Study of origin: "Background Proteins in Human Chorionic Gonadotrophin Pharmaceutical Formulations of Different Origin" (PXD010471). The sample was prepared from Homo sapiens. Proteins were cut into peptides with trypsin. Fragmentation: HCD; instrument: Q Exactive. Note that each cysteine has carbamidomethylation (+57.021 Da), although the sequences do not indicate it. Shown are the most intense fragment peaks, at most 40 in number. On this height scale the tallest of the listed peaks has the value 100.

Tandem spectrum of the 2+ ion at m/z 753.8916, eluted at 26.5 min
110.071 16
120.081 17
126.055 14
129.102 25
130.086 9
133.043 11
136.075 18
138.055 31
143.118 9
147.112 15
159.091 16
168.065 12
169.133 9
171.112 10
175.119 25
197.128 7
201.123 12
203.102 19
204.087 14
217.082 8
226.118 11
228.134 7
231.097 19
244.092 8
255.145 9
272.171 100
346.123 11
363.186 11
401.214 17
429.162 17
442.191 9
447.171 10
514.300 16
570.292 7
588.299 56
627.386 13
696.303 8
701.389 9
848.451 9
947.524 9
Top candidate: TEDTIVFLPQTDK (99%)
Monoisotopic mass: 1505.7613 Da | Precursor mass error: +4.8 ppm | Share of listed intensity explained: 37% | Bonds covered: 8 of 12 | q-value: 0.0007 | Protein match: Prostaglandin-H2 D-isomerase (PTGDS, P41222) | Residues: 173-185 | Organism: Homo sapiens | Residues whose order the peaks leave open: T1-E2, F7-L8, P9-Q10, T11-D12
Annotation:
110.071 16 ?
120.081 17 immonium F
126.055 14 ?
129.102 25 y1-H2O
130.086 9 y1-NH3
133.043 11 ?
136.075 18 ?
138.055 31 ?
143.118 9 ?
147.112 15 y1
159.091 16 ?
168.065 12 ?
169.133 9 ?
171.112 10 ?
175.119 25 ?
197.128 7 ?
201.123 12 ?
203.102 19 a2
204.087 14 ?
217.082 8 ?
226.118 11 ?
228.134 7 ?
231.097 19 b2
244.092 8 ?
255.145 9 ?
272.171 100 ?
346.123 11 b3
363.186 11 y3
401.214 17 ?
429.162 17 b4-H2O
442.191 9 internal-PQTD
447.171 10 b4
514.300 16 ?
570.292 7 y5-H2O
588.299 56 y5
627.386 13 ?
696.303 8 ?
701.389 9 ?
848.451 9 y7
947.524 9 y8